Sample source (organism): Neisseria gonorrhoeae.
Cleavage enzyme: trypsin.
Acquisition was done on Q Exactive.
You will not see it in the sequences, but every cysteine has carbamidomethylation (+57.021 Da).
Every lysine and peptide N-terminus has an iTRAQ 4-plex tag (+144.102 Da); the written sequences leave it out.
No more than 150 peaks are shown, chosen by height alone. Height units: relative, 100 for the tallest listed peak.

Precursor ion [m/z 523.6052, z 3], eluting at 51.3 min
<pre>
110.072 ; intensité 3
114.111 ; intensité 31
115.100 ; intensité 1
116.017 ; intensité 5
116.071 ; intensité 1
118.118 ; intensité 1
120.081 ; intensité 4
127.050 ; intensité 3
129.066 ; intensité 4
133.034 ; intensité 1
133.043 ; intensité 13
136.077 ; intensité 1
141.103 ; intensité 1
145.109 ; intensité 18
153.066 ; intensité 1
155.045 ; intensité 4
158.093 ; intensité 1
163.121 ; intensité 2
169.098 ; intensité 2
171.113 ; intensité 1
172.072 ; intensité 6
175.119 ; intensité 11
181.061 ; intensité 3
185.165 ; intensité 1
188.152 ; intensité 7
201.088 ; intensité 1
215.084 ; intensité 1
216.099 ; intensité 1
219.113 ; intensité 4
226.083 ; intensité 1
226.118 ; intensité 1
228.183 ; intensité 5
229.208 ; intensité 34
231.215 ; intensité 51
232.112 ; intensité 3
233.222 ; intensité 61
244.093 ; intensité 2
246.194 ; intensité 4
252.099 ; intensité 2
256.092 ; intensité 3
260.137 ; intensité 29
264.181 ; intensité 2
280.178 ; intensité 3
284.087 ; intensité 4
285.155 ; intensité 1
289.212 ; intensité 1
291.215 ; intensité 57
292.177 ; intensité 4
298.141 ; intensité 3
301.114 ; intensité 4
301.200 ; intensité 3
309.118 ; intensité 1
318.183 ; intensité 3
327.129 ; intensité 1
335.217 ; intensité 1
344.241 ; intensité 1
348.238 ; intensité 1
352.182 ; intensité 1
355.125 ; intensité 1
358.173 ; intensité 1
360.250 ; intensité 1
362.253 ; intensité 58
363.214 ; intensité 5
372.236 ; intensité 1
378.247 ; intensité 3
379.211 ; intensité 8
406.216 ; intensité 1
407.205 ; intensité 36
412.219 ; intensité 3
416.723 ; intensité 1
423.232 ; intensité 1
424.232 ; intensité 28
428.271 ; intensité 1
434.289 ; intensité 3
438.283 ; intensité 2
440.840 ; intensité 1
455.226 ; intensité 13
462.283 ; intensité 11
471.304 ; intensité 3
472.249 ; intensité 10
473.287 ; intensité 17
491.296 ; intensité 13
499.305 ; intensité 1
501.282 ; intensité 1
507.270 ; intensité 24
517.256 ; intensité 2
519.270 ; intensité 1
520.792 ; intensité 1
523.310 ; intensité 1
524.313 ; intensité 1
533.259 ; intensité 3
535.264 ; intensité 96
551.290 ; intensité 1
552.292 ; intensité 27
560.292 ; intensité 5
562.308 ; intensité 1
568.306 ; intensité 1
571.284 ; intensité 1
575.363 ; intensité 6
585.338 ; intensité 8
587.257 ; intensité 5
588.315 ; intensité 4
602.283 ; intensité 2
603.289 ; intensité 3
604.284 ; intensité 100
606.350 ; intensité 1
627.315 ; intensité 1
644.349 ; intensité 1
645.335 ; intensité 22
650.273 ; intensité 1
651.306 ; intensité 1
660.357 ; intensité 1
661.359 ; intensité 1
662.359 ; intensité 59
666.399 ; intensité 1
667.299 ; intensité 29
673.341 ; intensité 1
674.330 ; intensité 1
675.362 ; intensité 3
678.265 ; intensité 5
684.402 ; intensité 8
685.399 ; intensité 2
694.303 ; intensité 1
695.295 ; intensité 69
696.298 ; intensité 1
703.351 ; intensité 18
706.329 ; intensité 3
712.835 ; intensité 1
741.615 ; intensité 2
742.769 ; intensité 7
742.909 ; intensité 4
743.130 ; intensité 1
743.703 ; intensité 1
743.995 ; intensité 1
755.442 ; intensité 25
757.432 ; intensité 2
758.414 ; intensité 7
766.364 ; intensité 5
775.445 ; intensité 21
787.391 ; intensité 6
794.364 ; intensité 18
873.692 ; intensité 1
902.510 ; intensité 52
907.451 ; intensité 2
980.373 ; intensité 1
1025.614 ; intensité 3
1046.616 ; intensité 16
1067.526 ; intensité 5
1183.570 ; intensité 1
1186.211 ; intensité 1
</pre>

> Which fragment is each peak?
535.264: b(3)
695.295: b(4)
662.359: y(5)
362.253: y(2)
291.215: y(1)
407.205: b(2)
114.111: tag reporter
667.299: a(4)
260.137: b(1)
507.270: a(3)
645.335: y(5)-NH3
775.445: y(6)
145.109: intact tag
794.364: b(5)
473.287: y(3)-H2O
133.043: C(cam) immonium
491.296: y(3)
379.211: a(2)
758.414: y(6)-NH3
172.072: int GN
766.364: a(5)
678.265: b(4)-NH3
120.081: F immonium
301.114: int GNE
588.315: y(4)-NH3
244.093: int NE
517.256: b(3)-H2O
757.432: y(6)-H2O
907.451: b(6)
644.349: y(5)-H2O
696.298: b(4) iso1
285.155: int IGN
171.113: int IG
216.099: int NE-CO
226.083: int NE-H2O
201.088: int EA
344.241: y(2)-H2O

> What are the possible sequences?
{"DFQCVIGNEAK": 0.99}
Likely also present: FAVLPAER (2+), giving y(1) 175.119, b(2) 363.214, b(3) 462.283, y(4) 472.249, y(5) 585.338, y(6) 684.402, y(7) 755.442